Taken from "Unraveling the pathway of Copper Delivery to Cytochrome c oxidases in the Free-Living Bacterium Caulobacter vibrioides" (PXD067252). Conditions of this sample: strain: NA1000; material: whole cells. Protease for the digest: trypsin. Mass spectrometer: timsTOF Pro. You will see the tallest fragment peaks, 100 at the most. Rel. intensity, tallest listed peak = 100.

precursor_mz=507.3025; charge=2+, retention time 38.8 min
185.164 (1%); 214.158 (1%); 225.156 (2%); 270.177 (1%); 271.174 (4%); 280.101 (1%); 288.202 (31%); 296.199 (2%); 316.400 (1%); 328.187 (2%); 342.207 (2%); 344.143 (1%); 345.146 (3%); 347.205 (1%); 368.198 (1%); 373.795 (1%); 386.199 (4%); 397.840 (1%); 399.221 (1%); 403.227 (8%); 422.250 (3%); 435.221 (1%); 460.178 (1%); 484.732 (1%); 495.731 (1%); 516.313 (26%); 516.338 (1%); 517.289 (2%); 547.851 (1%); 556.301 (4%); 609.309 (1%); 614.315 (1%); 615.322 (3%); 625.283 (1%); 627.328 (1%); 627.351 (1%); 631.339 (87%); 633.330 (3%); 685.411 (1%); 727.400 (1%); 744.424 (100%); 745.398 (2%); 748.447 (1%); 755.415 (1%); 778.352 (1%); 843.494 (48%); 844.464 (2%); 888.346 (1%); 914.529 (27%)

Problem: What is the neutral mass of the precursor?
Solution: 1012.590 Da = 2 × (m/z − 1.00728).

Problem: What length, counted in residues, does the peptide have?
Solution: The peptide has 9 residues.

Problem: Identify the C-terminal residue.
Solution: Arginine (R)

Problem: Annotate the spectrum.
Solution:
mz,ion
288.202,y2
403.227,y3
516.313,y4
631.339,y5
744.424,y6
843.494,y7
422.250,y7++
914.529,y8
270.177,b3
271.174,y2-NH3
386.199,y3-NH3
614.315,y5-NH3
727.400,y6-NH3
328.187,internal-VID
344.143,internal-DLD
399.221,internal-AVID

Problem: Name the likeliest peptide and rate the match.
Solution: VAVIDLDLR
Estimated probability: 0.99

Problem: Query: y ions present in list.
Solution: y2, y3, y4, y5, y6, y7 and y8.

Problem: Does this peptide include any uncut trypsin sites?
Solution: No missed cleavages.